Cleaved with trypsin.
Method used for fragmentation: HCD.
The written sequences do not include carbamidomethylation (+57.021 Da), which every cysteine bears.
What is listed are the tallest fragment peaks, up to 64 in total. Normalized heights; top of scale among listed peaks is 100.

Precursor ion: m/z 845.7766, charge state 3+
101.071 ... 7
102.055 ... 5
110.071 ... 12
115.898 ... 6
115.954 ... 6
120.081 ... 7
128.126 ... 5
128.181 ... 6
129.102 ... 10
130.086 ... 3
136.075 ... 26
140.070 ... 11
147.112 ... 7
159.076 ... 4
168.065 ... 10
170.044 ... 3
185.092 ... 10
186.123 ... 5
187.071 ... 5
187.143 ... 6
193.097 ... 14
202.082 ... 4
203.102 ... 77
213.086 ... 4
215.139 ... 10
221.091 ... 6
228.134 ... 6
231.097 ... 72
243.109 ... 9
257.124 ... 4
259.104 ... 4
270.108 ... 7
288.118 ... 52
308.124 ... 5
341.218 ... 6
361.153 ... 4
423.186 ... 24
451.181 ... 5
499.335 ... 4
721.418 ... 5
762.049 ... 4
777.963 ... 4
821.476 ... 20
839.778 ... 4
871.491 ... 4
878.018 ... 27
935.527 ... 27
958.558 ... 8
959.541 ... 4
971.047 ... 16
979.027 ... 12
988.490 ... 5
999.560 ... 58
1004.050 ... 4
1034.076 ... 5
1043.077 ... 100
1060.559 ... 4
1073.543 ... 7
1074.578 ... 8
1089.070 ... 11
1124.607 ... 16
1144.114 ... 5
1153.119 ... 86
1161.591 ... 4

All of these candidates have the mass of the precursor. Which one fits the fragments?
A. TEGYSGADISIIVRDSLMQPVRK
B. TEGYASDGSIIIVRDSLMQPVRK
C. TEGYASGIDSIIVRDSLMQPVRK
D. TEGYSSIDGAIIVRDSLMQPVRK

A, which is TEGYSGADISIIVRDSLMQPVRK. How many b and y ions match? 15 for A, 12 for B, 13 for C and 12 for D.

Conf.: 99%
Matched peaks:
Q immonium	101.071
E immonium	102.055
y1-H2O	129.102
y1-NH3	130.086
Y immonium	136.075
y1	147.112
internal EG-CO	159.076
internal EG	187.071
internal GY-CO	193.097
a2	203.102
b2-H2O	213.086
internal GY	221.091
b2	231.097
b3-H2O	270.108
b3	288.118
internal GYS	308.124
a4	423.186
b4	451.181
y4	499.335
y12^2+	721.418
y13^2+	777.963
y14^2+	821.476
precursor-H2O^3+	839.778
y15^2+	878.018
y16^2+	935.527
y17^2+	971.047
y18^2+	999.560
y19-H2O^2+	1034.076
y19^2+	1043.077
y20^2+	1124.607
y21-H2O^2+	1144.114
y21^2+	1153.119